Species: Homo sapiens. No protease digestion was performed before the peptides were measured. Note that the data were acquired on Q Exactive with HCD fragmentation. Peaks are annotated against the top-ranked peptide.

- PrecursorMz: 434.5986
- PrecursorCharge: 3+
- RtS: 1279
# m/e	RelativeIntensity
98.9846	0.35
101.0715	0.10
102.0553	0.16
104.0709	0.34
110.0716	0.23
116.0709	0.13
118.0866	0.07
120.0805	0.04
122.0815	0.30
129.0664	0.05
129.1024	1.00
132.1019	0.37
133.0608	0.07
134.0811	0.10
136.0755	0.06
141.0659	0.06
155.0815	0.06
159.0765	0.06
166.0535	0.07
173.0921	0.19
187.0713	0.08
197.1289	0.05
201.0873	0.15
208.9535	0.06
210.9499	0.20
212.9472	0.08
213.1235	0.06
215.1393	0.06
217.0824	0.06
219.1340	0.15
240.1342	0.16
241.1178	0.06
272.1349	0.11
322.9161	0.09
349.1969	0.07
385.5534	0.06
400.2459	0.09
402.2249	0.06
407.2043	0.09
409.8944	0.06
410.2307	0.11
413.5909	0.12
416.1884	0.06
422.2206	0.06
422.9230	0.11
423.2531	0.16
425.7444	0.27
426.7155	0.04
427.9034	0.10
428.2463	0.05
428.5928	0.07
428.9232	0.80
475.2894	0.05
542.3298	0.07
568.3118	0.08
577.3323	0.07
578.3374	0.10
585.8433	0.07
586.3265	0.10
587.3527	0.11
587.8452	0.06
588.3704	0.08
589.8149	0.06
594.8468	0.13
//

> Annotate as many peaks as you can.
precursor-NH3+++ at 428.9232, y1 at 132.1019, y7++ at 423.2531, imm(E) at 102.0553, b2-H2O at 240.1342, y2 at 219.1340, y10++ at 587.3527, b5 at 586.3265, y10-H2O++ at 578.3374, imm(Q) at 101.0715, y5 at 588.3704, b5-H2O at 568.3118, precursor-H2O+++ at 428.5928, b10++ at 585.8433, b9++ at 542.3298, b10-NH3++ at 577.3323, b6-NH3++ at 349.1969, b2-NH3 at 241.1178, y4 at 475.2894

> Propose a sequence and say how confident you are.
KEKAEKLKQSL, probability 0.99

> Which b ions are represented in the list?
b5, b9 and b10.

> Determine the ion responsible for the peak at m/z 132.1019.
The signal at m/z 132.1019 corresponds to y1, namely the last residue (L), charge 1+.